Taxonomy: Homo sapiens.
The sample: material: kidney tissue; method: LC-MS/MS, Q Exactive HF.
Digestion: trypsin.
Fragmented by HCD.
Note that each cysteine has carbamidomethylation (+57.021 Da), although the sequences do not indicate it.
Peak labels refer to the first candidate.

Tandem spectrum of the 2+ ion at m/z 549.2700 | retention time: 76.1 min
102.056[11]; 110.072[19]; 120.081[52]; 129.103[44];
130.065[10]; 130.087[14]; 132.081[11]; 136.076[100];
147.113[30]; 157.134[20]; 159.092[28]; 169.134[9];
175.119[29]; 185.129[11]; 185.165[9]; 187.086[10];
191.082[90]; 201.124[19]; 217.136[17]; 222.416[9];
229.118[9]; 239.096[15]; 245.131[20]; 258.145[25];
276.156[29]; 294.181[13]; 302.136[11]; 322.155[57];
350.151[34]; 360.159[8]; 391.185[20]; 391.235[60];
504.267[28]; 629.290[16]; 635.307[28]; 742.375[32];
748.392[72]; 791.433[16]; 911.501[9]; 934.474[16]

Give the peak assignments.
ion	m/z
y1	147.113
y2	276.156
y3	391.185
y4	504.267
y5	635.307
y6	748.392
y7	934.474
b2	350.151
y1-H2O	129.103
y1-NH3	130.087
y2-H2O	258.145
a2	322.155
int. LN[+0.9840]-CO	201.124
int. LM-CO	217.136
int. LN[+0.9840]	229.118
int. LM	245.131
int. MLN[+0.9840]	360.159
immonium E	102.056
immonium Y	136.076
immonium W	159.092

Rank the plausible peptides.
YWLMLN[+0.9840]EK (0.99)

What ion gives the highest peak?
m/z 136.076: immonium Y, the immonium ion of tyrosine.

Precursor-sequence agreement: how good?
Theoretical m/z = 549.2704, thus error = -0.8 ppm.

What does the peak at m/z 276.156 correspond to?
At m/z 276.156 the ion is y2, which denotes the last 2 residues (EK), charge 1+.

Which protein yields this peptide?
Prostaglandin E synthase 2 (PTGES2, Q9H7Z7), residues 209 to 216.